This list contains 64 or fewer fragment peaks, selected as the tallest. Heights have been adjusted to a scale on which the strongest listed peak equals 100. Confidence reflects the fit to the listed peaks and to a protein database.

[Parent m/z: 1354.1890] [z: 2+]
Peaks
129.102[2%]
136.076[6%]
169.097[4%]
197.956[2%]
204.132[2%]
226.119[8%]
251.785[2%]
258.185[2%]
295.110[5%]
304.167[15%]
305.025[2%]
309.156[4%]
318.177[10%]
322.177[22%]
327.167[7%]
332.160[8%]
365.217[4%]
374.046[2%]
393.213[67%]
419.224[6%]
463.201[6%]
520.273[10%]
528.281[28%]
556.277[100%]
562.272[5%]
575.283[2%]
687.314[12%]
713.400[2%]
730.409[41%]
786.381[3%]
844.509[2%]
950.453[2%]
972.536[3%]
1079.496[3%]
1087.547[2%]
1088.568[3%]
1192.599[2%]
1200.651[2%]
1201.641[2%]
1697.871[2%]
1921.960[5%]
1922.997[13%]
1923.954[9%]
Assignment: (-17.03)-QLPAYMVPQTFTFLDELPLTTNGK - 0.50 or (-17.03)-QLPAYMVPQTFTFLDEIPLTTNGK - 0.50
Leucine and isoleucine cannot be told apart here.
Matched peaks, assuming the first:
m/z 556.277: b5
m/z 393.213: b4
m/z 730.409: y7
m/z 528.281: a5
m/z 322.177: b3
m/z 304.167: b3-18
m/z 687.314: b6
m/z 318.177: y3
m/z 520.273: y5
m/z 332.160: int(PAY)
m/z 226.119: int(PQ)
m/z 327.167: int(PQT)
m/z 419.224: y4
m/z 463.201: int(PAYM)
m/z 136.076: immonium Y
m/z 295.110: int(YM)
m/z 562.272: int(PAYMV)
m/z 169.097: int(PA)
m/z 309.156: int(PQT-18)
m/z 365.217: a4
m/z 972.536: y9
m/z 786.381: b7
m/z 204.132: y2
m/z 1200.651: y11
m/z 129.102: y1-18
m/z 575.283: int(PQTFT)

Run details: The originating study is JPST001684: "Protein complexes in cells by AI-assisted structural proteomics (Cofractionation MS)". The sample was prepared from Bacillus subtilis subsp. subtilis str. 168. Sample details: strain: 168. Enzymatic digestion was performed using trypsin. Spectra were acquired on Q Exactive.